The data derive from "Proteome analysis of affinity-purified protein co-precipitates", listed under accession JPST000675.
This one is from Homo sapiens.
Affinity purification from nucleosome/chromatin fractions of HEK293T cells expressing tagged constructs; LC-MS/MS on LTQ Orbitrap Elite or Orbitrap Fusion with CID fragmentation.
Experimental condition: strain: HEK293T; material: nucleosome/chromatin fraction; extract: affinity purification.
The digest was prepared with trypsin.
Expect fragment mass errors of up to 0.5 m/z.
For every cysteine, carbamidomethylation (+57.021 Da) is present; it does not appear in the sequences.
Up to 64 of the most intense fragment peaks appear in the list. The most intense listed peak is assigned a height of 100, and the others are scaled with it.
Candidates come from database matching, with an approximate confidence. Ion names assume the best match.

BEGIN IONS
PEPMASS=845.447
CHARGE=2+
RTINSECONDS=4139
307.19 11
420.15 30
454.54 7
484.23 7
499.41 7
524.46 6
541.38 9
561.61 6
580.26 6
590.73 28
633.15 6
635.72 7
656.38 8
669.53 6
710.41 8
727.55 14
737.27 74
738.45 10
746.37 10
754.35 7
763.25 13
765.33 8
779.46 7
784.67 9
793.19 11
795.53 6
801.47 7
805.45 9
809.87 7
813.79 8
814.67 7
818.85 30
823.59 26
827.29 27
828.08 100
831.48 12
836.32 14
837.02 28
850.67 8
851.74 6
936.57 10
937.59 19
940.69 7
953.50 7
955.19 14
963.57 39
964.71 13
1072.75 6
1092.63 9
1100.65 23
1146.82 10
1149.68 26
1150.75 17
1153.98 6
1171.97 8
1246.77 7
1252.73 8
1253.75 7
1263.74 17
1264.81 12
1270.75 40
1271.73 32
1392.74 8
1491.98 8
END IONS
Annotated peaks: y2 307.19, y3 420.15, b5-NH3 524.46, b5 541.38, b6-H2O 580.26, b7-NH3 710.41, b7 727.55, y6 737.27, y6 isotope 738.45, y13++ 746.37, precursor-H2O++ 836.32, y7 850.67, b9-NH3 936.57, b9 953.50, y8 963.57, y8 isotope 964.71, y9 1092.63, b10 1100.65, y10 1149.68, y10 isotope 1150.75, y11-NH3 1246.77, b12-H2O 1252.73, y11 1263.74, y11 isotope 1264.81, b12 1270.75, b12 isotope 1271.73, y12 1392.74
Peptide: VVVENGELIM[+15.9949]GILCK
Est. probability: 99%
Molecular formula: C73H128N18O23S2; Theoretical neutral mass: 1688.8841 Da; Intensity explained: 49%; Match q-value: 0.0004; Protein match: DNA-directed RNA polymerase II subunit RPB1 (POLR2A, P24928); Measured neutral mass: 1688.879 Da; Residues the ladder does not order: G11-I12, C14-K15